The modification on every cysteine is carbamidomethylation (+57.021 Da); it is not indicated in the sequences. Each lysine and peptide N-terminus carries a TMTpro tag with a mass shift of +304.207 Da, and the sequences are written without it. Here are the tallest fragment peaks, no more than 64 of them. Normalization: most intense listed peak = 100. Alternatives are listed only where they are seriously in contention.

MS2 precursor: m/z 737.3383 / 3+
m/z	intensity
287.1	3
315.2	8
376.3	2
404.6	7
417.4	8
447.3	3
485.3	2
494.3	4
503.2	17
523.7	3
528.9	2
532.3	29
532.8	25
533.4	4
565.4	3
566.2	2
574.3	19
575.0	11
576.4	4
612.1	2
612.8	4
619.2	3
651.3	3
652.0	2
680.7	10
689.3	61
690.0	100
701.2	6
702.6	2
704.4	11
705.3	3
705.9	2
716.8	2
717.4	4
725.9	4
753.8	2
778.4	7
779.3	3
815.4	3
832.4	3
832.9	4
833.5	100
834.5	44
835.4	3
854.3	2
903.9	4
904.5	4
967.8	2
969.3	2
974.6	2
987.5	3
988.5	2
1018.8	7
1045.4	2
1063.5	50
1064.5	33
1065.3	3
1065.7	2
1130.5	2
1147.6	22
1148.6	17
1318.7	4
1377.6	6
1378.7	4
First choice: AAEQEPGCPGMCDVQTR
Probability correct: 0.99
Monoisotopic mass: 2208.9887 Da
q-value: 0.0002
Assigned peaks:
503.2,y4
778.4,y6
1063.5,y9
532.3,y9++
1377.6,y12
689.3,y12++
376.3,b1
447.3,b2
576.4,b3
704.4,b4
833.5,b5
987.5,b7
1147.6,b8
574.3,b8++
651.3,b10++
716.8,b11++
854.3,b13++
903.9,b14++
485.3,y4-H2O
815.4,b5-H2O
565.4,b8-H2O++
680.7,y12-H2O++ or y12-NH3++
705.3,b4 isotope
779.3,y6 isotope
834.5,b5 isotope
988.5,b7 isotope
1064.5,y9 isotope
1148.6,b8 isotope
1378.7,y12 isotope

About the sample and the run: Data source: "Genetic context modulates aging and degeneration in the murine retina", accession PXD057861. This sample is of Mus musculus origin. Enzyme used for proteolysis: trypsin. The mass spectrometer used was Orbitrap Eclipse, with CID as the fragmentation method. MS2 resolution: low (0.5 m/z tolerance).